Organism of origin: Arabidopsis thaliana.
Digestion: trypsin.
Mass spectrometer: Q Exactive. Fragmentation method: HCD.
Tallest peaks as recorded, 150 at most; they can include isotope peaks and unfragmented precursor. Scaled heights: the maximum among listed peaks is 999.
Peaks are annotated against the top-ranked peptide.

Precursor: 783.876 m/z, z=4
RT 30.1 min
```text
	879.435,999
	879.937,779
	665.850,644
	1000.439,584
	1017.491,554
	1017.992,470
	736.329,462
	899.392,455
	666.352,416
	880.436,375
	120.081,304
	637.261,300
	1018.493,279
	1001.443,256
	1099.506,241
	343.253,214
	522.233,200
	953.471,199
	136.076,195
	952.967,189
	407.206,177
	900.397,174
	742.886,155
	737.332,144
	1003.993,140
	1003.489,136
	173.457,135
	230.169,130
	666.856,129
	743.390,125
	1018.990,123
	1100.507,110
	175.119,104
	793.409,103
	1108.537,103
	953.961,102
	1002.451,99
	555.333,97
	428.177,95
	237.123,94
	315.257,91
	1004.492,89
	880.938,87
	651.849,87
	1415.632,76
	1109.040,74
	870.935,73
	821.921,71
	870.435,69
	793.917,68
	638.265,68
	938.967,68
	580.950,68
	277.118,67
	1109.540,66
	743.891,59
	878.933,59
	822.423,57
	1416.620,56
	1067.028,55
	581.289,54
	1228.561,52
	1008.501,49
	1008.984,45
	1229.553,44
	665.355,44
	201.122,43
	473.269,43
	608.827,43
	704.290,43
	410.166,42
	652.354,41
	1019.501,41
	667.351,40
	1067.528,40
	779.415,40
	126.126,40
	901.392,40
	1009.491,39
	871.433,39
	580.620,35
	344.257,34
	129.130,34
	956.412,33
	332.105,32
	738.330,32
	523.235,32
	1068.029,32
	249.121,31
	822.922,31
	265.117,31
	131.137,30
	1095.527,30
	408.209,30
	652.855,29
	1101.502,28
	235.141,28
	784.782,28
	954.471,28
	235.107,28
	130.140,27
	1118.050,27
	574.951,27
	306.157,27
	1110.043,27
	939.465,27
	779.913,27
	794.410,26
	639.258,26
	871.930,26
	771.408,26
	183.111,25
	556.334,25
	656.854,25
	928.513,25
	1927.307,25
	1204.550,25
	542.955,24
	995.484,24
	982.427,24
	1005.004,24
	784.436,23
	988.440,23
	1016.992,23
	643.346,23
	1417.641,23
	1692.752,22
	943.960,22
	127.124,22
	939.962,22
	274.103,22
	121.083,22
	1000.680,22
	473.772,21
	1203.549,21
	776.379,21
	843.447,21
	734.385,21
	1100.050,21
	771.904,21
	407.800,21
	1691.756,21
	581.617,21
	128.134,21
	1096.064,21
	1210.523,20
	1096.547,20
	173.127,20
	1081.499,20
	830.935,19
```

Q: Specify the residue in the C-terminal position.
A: R (arginine).

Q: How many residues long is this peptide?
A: Residue count: 26.

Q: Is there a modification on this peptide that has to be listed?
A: Yes, this peptide carries a TMT 6/10/11-plex tag on the N-terminus.

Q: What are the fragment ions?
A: 175.119: y(1) +R, 306.157: y(2) +M, 407.206: y(3) +T, 522.233: y(4) +D, 637.261: y(5) +D, 736.329: y(6) +V, 899.392: y(7) +Y, 1000.439: y(8) +T, 1099.506: y(9) +V, 343.253: b(1) +(tmt)-L, 555.333: b(3) +PD, 473.269: b(6) 2+ +SFR, 608.827: b(9) 2+ +PSS, 665.850: b(10) 2+ +N, 742.886: b(12) 2+ +PG, 793.409: b(13) 2+ +T, 821.921: b(14) 2+ +G, 879.435: b(15) 2+ +D, 952.967: b(16) 2+ +F, 1017.491: b(17) 2+ +E, 1067.028: b(18) 2+ +V, 982.427: y(8)-H2O, 1081.499: y(9)-H2O, 928.513: b(6)-NH3, 870.435: b(15)-H2O 2+, 943.960: b(16)-H2O 2+, 1008.984: b(17)-NH3 2+, 1108.537: b(19)-H2O 2+, 315.257: a(1), 173.127: VT-CO internal, 183.111: VT-H2O internal, 201.122: VT internal, 235.107: SF internal, 237.123: TY-CO internal, 249.121: FE-CO internal, 265.117: TY internal, 274.103: TGD internal, 277.118: FE internal, 332.105: DDT internal, 428.177: PGTGD internal, 120.081: immonium F, 136.076: immonium Y, 230.169: cleaved tag, 126.126: tag reporter, 127.124: tag reporter, 128.134: tag reporter, 129.130: tag reporter, 130.140: tag reporter, 131.137: tag reporter, 121.083: immonium F iso1, 344.257: b(1) iso1, 408.209: y(3) iso1, 473.772: b(6) 2+ iso1, 523.235: y(4) iso1, 556.334: b(3) iso1, 638.265: y(5) iso1, 666.352: b(10) 2+ iso1, 666.856: b(10) 2+ iso2, 737.332: y(6) iso1, 738.330: y(6) iso2, 743.390: b(12) 2+ iso1, 743.891: b(12) 2+ iso2, 793.917: b(13) 2+ iso1, 822.423: b(14) 2+ iso1, 822.922: b(14) 2+ iso2, 870.935: b(15)-H2O 2+ iso1, 871.433: b(15)-H2O 2+ iso2, 871.930: b(15)-H2O 2+ iso3, 879.937: b(15) 2+ iso1, 880.436: b(15) 2+ iso2, 880.938: b(15) 2+ iso3, 900.397: y(7) iso1, 953.471: b(16) 2+ iso1, 1001.443: y(8) iso1, 1002.451: y(8) iso2, 1009.491: b(17)-NH3 2+ iso1, 1017.992: b(17) 2+ iso1, 1018.493: b(17) 2+ iso2, 1018.990: b(17) 2+ iso3, 1067.528: b(18) 2+ iso1, 1068.029: b(18) 2+ iso2, 1100.507: y(9) iso1, 1101.502: y(9) iso2, 1109.040: b(19)-H2O 2+ iso1, 1109.540: b(19)-H2O 2+ iso2, 1110.043: b(19)-H2O 2+ iso3

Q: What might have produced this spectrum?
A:
#1 (tmt)-LPDSFRPSSNPGTGDFEVTYVDDTMR (high, 99%)

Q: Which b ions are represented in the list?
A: b1, b3, b6, b9, b10, b12, b13, b14, b15, b16, b17 and b18.

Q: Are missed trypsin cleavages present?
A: Missed cleavages: none.